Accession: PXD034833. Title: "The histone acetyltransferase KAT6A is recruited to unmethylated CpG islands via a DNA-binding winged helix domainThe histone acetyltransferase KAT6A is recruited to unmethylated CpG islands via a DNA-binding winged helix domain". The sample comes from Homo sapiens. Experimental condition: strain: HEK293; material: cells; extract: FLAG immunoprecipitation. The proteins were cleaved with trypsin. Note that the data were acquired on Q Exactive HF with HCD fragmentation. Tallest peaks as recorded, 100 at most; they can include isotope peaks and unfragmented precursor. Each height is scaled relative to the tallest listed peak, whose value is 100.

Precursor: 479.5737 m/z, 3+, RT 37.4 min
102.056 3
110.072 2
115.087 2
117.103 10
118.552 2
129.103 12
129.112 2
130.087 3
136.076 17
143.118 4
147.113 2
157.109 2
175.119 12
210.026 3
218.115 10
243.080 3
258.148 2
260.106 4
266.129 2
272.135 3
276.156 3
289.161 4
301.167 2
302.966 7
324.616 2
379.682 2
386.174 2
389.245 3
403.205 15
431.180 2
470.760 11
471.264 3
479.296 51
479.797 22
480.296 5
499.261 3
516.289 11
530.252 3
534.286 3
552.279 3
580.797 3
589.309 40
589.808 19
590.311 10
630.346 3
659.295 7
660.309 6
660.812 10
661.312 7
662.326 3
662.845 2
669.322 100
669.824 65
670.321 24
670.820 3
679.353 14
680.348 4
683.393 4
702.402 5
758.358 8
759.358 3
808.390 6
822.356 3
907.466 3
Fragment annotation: y1 = 147.113, y6 = 679.353, y8 = 907.466, b2^2+ = 157.109, b4 = 530.252, b6 = 758.358, y1-H2O = 129.103, y1-NH3 = 130.087, y6-NH3 = 662.326, a1 = 129.112, b6 M+1 = 759.358
Peptide: RRGC[+57.0215]DLSFPSNK [probable]
Theoretical neutral mass: 1435.6990 Da
Precursor error: +0.2 ppm
Explained intensity: 9%
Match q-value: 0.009
Protein: E3 ubiquitin-protein ligase CHFR (CHFR, Q96EP1)
Residues: 43-54
Species: Homo sapiens
Precursor neutral mass: 1435.699 Da